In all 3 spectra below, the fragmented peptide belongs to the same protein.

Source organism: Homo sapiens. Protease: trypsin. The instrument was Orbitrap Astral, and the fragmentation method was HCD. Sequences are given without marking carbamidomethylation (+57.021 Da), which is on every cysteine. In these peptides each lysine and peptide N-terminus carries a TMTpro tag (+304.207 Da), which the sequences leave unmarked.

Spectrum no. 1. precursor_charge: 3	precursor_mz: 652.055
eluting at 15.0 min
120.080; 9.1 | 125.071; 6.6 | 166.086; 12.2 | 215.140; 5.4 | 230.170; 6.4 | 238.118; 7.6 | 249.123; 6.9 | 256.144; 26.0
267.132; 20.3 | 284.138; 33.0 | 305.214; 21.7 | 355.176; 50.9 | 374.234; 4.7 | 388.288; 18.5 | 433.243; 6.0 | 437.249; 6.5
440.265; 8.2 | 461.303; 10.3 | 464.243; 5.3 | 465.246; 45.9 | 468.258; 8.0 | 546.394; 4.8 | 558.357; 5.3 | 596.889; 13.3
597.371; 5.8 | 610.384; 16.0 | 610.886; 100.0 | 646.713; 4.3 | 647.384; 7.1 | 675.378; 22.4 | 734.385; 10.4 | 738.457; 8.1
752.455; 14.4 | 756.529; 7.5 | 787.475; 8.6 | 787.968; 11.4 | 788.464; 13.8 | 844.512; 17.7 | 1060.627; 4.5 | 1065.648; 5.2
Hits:
* CPLLKPWALTF - 99%
Identified fragments: immonium F (120.080); y1 (166.086); internal-LT (215.140); y2-H2O (249.123); internal-PW-CO (256.144); y2 (267.132); internal-PW (284.138); tag ion (305.214); internal-PWA (355.176); y4-H2O (433.243); a1 (437.249); b1 (465.246); internal-PWAL (468.258); internal-LK (546.394); b5 2+ (610.886); a3 (647.384); b3 (675.378); y6 (734.385); b7 2+ (752.455); internal-PLLK (756.529); internal-KPWA (787.475); b8 2+ (787.968); b4 (788.464); b9 2+ (844.512)

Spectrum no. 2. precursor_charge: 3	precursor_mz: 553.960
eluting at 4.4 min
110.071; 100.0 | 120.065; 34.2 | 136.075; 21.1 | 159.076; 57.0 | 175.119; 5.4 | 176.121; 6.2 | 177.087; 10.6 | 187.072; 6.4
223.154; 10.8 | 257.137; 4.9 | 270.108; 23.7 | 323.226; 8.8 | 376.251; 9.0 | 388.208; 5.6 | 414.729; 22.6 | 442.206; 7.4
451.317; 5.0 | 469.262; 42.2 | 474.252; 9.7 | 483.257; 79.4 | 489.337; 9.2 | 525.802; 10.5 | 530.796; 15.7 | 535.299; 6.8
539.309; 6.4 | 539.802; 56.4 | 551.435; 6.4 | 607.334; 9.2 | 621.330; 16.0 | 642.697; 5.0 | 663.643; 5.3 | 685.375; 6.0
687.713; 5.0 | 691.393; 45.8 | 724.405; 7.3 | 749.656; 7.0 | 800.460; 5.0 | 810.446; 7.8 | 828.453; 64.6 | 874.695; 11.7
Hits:
* ALSDHHIYLEGT - 99%
Identified fragments: immonium H (110.071); y1 (120.065); immonium Y (136.075); y2-H2O (159.076); y2 (177.087); internal-EG (187.072); b1 (376.251); internal-HHI (388.208); b5 2+ (414.729); b6-H2O 2+ (474.252); b6 2+ (483.257); b2 (489.337); b7-H2O 2+ (530.796); b7 2+ (539.802); b8 2+ (621.330); b4 (691.393); a5 (800.460); b5-H2O (810.446); b5 (828.453)

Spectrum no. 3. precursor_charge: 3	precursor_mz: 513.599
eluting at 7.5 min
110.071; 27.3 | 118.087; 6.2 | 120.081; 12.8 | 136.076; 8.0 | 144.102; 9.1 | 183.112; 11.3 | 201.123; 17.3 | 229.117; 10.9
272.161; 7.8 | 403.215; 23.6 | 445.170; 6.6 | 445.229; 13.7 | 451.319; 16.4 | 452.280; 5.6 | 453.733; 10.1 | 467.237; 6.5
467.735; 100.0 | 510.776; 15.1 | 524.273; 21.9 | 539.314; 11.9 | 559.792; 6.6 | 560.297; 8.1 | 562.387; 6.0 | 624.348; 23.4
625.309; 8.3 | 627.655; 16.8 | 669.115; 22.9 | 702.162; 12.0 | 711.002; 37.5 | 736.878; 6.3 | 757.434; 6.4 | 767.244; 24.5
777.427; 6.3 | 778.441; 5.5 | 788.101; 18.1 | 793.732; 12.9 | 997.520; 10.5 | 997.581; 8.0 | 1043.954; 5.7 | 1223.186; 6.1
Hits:
* FSHEEIAMATV - 99%
Identified fragments: immonium H (110.071); y1 (118.087); immonium F (120.081); y2-H2O (201.123); y3-H2O (272.161); b4 2+ (403.215); b1 (452.280); b5 2+ (467.735); b6 2+ (524.273); b2 (539.314); b7 2+ (559.792); b7 2+ iso1 (560.297); b8 2+ (625.309)

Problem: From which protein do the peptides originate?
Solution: Fructose-bisphosphate aldolase A (ALDOA, P04075).

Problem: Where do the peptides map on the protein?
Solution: ALSDHHIYLEGT (216-227), FSHEEIAMATV (244-254), CPLLKPWALTF (290-300).

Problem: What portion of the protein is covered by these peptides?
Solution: 34/364 residues (9%).